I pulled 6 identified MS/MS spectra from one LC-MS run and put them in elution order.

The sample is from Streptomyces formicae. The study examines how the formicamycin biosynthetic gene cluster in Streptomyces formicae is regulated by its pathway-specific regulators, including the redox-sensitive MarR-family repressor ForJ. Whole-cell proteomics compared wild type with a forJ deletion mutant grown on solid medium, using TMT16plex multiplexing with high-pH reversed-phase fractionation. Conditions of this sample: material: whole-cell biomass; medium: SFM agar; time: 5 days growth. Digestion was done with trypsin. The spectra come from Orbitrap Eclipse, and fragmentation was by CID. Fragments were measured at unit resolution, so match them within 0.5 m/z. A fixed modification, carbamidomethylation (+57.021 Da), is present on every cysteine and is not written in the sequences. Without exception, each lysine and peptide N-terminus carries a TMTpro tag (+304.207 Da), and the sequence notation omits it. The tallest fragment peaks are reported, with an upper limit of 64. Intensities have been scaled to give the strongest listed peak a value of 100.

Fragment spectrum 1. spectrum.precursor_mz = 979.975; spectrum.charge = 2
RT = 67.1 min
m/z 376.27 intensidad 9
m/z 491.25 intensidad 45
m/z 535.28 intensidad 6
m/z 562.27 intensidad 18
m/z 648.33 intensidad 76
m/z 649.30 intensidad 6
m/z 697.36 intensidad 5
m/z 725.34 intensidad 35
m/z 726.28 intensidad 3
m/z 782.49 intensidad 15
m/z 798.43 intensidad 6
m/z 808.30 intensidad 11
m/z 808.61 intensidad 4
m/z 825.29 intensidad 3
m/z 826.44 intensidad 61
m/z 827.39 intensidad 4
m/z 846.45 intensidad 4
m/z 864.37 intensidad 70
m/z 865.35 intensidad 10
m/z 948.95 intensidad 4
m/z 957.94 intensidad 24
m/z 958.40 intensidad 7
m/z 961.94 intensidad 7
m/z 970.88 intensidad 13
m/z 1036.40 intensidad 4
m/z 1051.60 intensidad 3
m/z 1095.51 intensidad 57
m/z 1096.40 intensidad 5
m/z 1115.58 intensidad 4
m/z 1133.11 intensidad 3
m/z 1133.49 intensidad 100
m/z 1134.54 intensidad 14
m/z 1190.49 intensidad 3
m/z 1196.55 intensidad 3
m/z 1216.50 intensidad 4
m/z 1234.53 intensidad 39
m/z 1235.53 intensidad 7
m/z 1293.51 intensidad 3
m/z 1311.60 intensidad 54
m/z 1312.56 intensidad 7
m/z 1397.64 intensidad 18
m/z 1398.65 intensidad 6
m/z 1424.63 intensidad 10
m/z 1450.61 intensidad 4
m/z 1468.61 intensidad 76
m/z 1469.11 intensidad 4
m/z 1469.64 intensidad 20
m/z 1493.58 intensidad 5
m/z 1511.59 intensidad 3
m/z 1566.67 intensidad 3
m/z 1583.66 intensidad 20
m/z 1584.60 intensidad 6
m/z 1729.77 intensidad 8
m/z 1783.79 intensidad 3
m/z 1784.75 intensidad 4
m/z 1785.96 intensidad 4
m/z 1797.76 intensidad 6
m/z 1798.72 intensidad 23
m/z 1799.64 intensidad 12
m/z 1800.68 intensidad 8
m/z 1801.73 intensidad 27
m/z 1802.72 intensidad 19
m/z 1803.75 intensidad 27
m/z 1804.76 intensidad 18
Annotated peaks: y(4) at 535.28, y(5) +L at 648.33, y(7) +TD at 864.37, y(9) +GD at 1036.40, y(10) +P at 1133.49, y(11) +T at 1234.53, y(12) +Y at 1397.64, y(13) +A at 1468.61, y(14) +D at 1583.66, b(1) +A at 376.27, b(2) +D at 491.25, b(3) +A at 562.27, b(4) +Y at 725.34, b(5) +T at 826.44, b(8) +PGD at 1095.51, b(9) +T at 1196.55, b(10) +D at 1311.60, b(11) +L at 1424.63, b(12) +S at 1511.59, b(14) +WS at 1784.75, y(7)-H2O at 846.45, y(10)-H2O at 1115.58, y(11)-H2O at 1216.50, y(13)-H2O at 1450.61, y(14)-NH3 at 1566.67, b(5)-H2O at 808.30, b(10)-H2O at 1293.51, b(12)-H2O at 1493.58, a(4) at 697.36, a(5) at 798.43, parent-H2O²⁺ at 970.88, y(5) isotope at 649.30, b(4) isotope at 726.28, b(5) isotope at 827.39, y(7) isotope at 865.35, b(8) isotope at 1096.40, y(10) isotope at 1134.54, y(11) isotope at 1235.53, b(10) isotope at 1312.56, y(12) isotope at 1398.65, y(14) isotope at 1584.60
Best hit: ADAYTPGDTDLSWSR (99%)
Elemental formula: C79[13C]7H128N20[15N]2O30; Share of listed intensity explained: 77%; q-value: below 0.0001; Precursor neutral mass: 1957.935 Da; Order taken from the database: G7-D8, W13-S14

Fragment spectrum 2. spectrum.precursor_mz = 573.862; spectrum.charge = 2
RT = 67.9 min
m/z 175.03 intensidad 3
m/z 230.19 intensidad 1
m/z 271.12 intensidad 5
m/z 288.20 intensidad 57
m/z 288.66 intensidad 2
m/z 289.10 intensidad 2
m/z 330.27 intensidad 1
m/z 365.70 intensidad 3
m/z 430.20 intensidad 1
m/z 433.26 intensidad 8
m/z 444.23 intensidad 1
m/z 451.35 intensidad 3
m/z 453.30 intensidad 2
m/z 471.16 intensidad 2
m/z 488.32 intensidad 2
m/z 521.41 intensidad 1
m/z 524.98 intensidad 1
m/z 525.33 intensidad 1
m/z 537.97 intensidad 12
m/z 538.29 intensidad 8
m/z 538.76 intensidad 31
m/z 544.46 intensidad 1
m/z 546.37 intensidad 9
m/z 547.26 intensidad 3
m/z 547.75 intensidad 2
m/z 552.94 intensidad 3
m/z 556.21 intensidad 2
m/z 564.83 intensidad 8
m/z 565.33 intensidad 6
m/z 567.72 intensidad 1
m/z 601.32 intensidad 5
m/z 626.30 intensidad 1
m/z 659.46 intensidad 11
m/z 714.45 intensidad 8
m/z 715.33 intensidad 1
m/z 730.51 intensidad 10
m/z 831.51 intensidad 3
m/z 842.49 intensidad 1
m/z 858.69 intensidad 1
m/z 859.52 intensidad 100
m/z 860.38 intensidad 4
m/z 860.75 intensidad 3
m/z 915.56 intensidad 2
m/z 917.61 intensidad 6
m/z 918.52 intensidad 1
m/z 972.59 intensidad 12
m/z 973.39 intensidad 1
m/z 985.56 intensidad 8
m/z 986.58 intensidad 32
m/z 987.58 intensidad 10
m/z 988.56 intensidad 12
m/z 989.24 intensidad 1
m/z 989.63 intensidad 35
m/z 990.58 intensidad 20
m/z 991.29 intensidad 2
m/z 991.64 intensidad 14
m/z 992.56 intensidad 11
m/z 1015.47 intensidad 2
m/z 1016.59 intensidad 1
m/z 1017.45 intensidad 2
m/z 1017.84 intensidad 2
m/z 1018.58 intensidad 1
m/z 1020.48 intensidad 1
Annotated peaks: y(1) +R at 175.03, y(2) +L at 288.20, y(4) +AE at 488.32, y(5) +I at 601.32, y(6) +I at 714.45, b(1) +Q at 433.26, b(2) +I at 546.37, b(3) +I at 659.46, b(4) +A at 730.51, b(5) +E at 859.52, b(6) +L at 972.59, y(2)-NH3 at 271.12, a(5) at 831.51, parent-H2O²⁺ at 564.83, b(2) isotope at 547.26, y(6) isotope at 715.33, b(5) isotope at 860.38, b(6) isotope at 973.39
Best hit: QIIAELR (99%)
Elemental formula: C45[13C]7H92N12[15N]2O14; Share of listed intensity explained: 49%; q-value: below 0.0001; Precursor neutral mass: 1145.709 Da; Order taken from the database: none

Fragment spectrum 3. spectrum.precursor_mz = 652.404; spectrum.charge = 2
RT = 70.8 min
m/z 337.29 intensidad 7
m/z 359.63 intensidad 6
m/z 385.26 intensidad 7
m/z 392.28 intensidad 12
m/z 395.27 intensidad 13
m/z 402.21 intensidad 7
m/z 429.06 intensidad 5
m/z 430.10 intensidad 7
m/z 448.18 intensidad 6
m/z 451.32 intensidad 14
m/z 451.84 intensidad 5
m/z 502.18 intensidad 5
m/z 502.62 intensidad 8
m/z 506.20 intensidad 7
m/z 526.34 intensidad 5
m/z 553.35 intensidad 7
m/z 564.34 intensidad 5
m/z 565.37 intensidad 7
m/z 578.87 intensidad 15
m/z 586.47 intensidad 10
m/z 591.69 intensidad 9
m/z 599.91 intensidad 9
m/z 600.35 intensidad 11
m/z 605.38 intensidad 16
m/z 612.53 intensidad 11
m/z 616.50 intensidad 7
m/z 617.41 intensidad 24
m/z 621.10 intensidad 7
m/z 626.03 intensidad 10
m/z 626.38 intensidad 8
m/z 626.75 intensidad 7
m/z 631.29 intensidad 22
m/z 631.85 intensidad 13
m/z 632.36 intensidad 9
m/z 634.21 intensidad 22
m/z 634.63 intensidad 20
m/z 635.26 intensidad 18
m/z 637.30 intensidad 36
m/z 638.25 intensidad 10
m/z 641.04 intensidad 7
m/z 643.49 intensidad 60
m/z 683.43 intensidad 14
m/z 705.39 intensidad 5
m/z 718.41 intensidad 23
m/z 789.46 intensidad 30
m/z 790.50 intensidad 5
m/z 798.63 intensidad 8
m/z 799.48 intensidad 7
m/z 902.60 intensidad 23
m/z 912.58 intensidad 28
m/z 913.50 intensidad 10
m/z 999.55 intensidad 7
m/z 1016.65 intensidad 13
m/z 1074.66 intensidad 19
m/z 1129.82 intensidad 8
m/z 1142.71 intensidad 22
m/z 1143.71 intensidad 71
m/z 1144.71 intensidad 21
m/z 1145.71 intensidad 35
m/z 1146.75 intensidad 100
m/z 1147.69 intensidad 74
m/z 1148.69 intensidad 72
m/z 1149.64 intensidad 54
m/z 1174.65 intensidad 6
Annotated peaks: y(3) +NLR at 402.21, y(5) +AI at 586.47, y(7) +VI at 798.63, y(9) +GG at 912.58, b(1) +S at 392.28, b(3) +GG at 506.20, b(4) +V at 605.38, b(5) +I at 718.41, b(6) +A at 789.46, b(7) +I at 902.60, b(8) +N at 1016.65, b(9) +L at 1129.82, y(3)-NH3 at 385.26, b(8)-NH3 at 999.55, parent-H2O²⁺ at 643.49, b(6) isotope at 790.50, y(9) isotope at 913.50
Best hit: SGGVIAINLR (99%)
Elemental formula: C51[13C]7H103N15[15N]2O16; Share of listed intensity explained: 24%; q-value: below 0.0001; Precursor neutral mass: 1302.793 Da; Order taken from the database: none

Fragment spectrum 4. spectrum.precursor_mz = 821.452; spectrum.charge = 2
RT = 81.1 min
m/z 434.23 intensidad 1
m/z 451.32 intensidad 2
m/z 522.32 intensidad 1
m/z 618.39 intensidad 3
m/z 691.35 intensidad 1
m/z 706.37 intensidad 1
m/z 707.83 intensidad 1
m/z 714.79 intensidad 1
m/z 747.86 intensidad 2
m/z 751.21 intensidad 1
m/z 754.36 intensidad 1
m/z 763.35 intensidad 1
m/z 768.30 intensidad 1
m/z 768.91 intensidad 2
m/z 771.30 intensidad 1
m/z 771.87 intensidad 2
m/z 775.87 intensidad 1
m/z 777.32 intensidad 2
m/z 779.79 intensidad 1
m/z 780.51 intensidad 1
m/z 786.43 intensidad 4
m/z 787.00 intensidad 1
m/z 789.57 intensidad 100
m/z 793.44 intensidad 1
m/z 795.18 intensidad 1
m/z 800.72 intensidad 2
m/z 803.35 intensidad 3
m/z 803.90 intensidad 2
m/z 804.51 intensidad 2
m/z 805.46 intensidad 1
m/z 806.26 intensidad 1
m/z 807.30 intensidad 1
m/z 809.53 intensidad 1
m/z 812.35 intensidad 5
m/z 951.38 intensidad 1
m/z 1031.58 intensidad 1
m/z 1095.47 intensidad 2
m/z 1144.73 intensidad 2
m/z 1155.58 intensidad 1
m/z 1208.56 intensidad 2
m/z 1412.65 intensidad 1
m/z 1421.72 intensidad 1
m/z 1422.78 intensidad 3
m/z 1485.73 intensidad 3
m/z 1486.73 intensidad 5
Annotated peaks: y(8)-H2O at 786.43, parent-H2O²⁺ at 812.35
Best hit: ELGM(ox)SLGFAGALR (90%)
Elemental formula: C66[13C]7H121N17[15N]2O21S; Share of listed intensity explained: 5%; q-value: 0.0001; Precursor neutral mass: 1640.889 Da; Order taken from the database: E1-R13

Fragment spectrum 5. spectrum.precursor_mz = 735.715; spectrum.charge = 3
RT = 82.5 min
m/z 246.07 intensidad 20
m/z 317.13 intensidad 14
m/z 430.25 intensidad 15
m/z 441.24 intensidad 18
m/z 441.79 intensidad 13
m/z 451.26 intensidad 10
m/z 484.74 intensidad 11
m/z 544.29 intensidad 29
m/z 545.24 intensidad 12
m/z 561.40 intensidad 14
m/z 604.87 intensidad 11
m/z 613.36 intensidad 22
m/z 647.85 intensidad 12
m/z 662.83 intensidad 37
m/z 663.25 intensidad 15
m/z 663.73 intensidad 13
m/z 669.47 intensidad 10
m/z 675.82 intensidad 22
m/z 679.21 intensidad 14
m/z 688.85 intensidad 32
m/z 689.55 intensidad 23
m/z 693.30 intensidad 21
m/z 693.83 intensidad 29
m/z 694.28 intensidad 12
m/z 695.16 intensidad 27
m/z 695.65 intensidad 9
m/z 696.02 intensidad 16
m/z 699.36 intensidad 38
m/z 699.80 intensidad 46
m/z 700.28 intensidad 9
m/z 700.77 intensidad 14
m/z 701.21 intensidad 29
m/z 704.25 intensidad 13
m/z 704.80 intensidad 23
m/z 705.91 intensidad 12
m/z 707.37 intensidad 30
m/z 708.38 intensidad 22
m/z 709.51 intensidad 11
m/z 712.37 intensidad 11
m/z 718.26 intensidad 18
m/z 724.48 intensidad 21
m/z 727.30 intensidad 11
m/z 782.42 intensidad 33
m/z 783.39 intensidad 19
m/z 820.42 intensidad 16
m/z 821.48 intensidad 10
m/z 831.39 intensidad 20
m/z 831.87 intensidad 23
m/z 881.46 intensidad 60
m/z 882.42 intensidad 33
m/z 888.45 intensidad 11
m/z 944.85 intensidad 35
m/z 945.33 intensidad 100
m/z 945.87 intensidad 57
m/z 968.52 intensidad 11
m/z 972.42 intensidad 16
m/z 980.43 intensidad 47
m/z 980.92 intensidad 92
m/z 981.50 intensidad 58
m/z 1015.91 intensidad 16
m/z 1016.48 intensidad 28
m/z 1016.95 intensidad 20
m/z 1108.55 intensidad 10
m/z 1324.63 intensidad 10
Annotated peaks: y(2) +AR at 246.07, y(3) +A at 317.13, y(4) +L at 430.25, y(5) +N at 544.29, y(6) +Y at 707.37, y(7) +L at 820.42, y(9) +QC at 1108.55, y(11) +SE at 1324.63, y(11)²⁺ at 662.83, y(12)²⁺ +V at 712.37, b(4) at 669.47, b(5) +L at 782.42, b(6) +V at 881.46, b(7) +S at 968.52, b(9)²⁺ +EQ at 613.36, b(10)²⁺ +C at 693.83, b(12)²⁺ +LY at 831.87, b(13)²⁺ +N at 888.45, b(14)²⁺ +L at 945.33, b(15)²⁺ +A at 980.92, b(16)²⁺ +A at 1016.48, y(5) isotope at 545.24, b(5) isotope at 783.39, y(7) isotope at 821.48, b(6) isotope at 882.42
Best hit: GSYGLVSEQCLYNLAAR (99%)
Elemental formula: C90[13C]7H154N24[15N]2O30S; Share of listed intensity explained: 45%; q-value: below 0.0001; Precursor neutral mass: 2204.123 Da; Order taken from the database: G1-G4

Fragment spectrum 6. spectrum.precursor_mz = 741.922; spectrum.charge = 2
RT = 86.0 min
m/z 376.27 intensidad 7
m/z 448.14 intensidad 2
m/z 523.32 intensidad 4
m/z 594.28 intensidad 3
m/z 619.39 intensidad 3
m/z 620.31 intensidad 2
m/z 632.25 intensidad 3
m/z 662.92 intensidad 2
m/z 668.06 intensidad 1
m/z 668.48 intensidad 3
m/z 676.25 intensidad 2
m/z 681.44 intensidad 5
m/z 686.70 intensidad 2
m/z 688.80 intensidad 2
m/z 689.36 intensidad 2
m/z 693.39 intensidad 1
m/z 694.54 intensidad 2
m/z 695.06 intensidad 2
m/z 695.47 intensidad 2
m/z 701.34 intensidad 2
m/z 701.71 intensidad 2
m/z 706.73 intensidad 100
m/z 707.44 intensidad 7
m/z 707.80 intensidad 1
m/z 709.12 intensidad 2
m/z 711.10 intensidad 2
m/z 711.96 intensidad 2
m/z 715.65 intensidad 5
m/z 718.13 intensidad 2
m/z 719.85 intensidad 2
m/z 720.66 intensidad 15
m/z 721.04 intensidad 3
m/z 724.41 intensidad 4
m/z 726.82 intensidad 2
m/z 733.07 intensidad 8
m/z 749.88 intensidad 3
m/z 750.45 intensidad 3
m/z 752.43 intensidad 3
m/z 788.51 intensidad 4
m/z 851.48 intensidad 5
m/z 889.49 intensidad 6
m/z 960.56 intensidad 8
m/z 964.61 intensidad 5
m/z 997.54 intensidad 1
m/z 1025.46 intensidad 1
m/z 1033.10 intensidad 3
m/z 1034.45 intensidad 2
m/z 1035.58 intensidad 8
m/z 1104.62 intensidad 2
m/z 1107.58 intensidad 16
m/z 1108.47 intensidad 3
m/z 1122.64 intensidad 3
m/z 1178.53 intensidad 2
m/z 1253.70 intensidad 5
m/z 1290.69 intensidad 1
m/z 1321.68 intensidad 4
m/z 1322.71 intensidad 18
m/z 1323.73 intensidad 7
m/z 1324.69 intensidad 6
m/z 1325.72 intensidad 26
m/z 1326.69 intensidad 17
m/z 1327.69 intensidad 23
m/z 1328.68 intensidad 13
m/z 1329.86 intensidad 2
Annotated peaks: y(7) at 788.51, y(8) +T at 889.49, y(9) +A at 960.56, y(10) +F at 1107.58, b(1) +A at 376.27, b(2) +F at 523.32, b(3) +A at 594.28, b(5) +TG at 752.43, b(6) +V at 851.48, b(7) +L at 964.61, b(8) +A at 1035.58, b(9) +S at 1122.64, b(9)-H2O at 1104.62, a(5) at 724.41, parent-H2O²⁺ at 733.07, y(10) isotope at 1108.47
Best hit: AFATGVLASWR (99%)
Elemental formula: C63[13C]7H108N16[15N]2O17; Share of listed intensity explained: 22%; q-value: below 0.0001; Precursor neutral mass: 1481.829 Da; Order taken from the database: W10-R11